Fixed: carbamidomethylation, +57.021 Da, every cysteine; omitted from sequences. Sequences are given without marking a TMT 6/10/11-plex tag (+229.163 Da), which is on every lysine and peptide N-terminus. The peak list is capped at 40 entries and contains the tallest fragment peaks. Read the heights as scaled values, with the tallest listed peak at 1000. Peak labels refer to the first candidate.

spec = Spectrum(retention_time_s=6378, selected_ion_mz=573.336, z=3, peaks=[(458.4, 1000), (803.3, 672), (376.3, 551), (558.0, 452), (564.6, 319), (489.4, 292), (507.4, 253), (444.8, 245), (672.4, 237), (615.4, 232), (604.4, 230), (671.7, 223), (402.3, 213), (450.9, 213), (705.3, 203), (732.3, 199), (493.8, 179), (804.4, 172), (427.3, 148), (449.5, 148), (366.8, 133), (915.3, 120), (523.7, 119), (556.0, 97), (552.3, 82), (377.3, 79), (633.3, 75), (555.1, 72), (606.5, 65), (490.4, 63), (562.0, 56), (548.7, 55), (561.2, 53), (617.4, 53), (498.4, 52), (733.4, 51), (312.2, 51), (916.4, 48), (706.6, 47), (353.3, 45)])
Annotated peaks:
353.3 y_4++
366.8 b_5++
376.3 y_1
377.3 y_1 iso1
402.3 b_6++
449.5 y_6-H2O++
450.9 b_7++
458.4 y_6++
489.4 y_2
490.4 y_2 iso1
493.8 y_7++
498.4 b_8-H2O++
507.4 b_8++
548.7 b_9-H2O++
558.0 b_9++
604.4 y_3
606.5 b_10-H2O++
615.4 b_10++
633.3 b_4
672.4 b_11++
705.3 y_4
732.3 b_5
733.4 b_5 iso1
803.3 b_6
804.4 b_6 iso1
ID: CGSVVAPITDLK (very high)
Mods: only the fixed ones | Elemental formula: C70[13C]8H134N16[15N]2O22S | Share of listed intensity explained: 77% | Protein match: Inactive dipeptidyl peptidase 10 (DPP10, Q8N608) | Position in protein: 670-681 | Taxon: Homo sapiens | Order taken from the database: C1-V4

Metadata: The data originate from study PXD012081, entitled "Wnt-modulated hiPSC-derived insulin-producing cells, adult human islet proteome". Sample: Homo sapiens. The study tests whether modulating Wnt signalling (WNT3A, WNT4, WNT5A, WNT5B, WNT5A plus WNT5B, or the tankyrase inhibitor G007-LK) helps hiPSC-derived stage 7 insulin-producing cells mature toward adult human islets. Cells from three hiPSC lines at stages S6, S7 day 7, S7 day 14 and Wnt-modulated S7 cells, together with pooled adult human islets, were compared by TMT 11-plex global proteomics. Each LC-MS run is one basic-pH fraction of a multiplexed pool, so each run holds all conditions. Proteins were subjected to digestion with trypsin. Peptides were fragmented with CID and the spectra were recorded on Orbitrap Fusion. The fragment scans are low resolution (about ±0.5 m/z).